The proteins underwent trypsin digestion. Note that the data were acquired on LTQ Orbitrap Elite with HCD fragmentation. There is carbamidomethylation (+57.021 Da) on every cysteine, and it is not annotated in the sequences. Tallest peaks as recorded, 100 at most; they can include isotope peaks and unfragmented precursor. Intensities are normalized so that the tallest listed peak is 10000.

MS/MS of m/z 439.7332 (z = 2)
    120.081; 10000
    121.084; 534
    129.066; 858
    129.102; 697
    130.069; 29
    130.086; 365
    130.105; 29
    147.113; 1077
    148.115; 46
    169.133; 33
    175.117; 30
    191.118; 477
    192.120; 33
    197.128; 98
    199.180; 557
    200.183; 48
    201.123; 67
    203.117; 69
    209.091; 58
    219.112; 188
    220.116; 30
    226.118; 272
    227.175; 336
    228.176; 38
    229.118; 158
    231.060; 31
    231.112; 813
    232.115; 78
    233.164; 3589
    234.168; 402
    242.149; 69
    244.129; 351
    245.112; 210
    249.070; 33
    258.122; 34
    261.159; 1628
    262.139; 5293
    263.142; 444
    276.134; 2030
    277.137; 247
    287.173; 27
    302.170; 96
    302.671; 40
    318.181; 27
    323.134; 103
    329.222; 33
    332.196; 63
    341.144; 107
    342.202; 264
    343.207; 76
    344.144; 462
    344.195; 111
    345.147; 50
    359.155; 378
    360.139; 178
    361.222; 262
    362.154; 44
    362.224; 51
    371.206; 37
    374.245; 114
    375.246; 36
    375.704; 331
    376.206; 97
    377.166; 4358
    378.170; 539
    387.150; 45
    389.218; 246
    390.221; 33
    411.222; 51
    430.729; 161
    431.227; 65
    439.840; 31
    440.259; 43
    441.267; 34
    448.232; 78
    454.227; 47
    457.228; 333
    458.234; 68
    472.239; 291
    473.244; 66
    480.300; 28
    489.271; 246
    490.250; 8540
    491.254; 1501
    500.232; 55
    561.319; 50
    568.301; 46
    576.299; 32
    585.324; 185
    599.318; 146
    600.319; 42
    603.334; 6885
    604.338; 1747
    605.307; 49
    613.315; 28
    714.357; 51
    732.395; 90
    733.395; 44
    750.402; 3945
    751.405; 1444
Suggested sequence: GAFLIDDK, high, 99%
Calculated mass: 877.4545 Da; Precursor error: -3.1 ppm; Explained intensity: 96%; Bonds covered: 7 of 7; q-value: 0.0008
Fragment assignments:
ion	m/z
F immonium	120.081
y4	490.250
y5	603.334
y2	262.139
y3	377.166
y6	750.402
internal FL-CO	233.164
b3	276.134
y5 M+1	604.338
internal FL	261.159
y4 M+1	491.254
y6 M+1	751.405
y1	147.113
b2	129.066
y1-H2O	129.102
internal LI-CO	199.180
y3 M+1	378.170
F immonium M+1	121.084
internal AF-CO	191.118
internal IDD	344.144
y2 M+1	263.142
internal FL-CO M+1	234.168
y3-H2O	359.155
y1-NH3	130.086
y2-H2O	244.129
internal LI	227.175
internal LIDD	457.228
y6²⁺	375.704
y4-H2O	472.239
internal LID	342.202
a4	361.222
b3 M+1	277.137
b4	389.218
internal FLID	489.271
y2-NH3	245.112
internal AF	219.112
y5-H2O	585.324
y3-NH3	360.139
precursor-H2O²⁺	430.729
internal ID	229.118
b6-H2O	599.318
internal FLI	374.245
y6²⁺ M+1	376.206
y5²⁺	302.170
y6-H2O	732.395
internal LID M+1	343.207
internal LIDD M+1	458.234
internal ID-CO	201.123
y4-H2O M+1	473.244
precursor-H2O²⁺ M+1	431.227
internal AFL	332.196
a4 M+1	362.224
y7²⁺	411.222
internal IDD M+1	345.147
internal LI-CO M+1	200.183
y1 M+1	148.115
y6-H2O M+1	733.395
b6-H2O M+1	600.319
y5²⁺ M+1	302.671
internal LI M+1	228.176
b4-H2O	371.206
internal FLI M+1	375.246
b3-H2O	258.122
b4 M+1	390.221
internal AF-CO M+1	192.120
internal DD	231.060
internal AF M+1	220.116
b2 M+1	130.069
y1-H2O M+1	130.105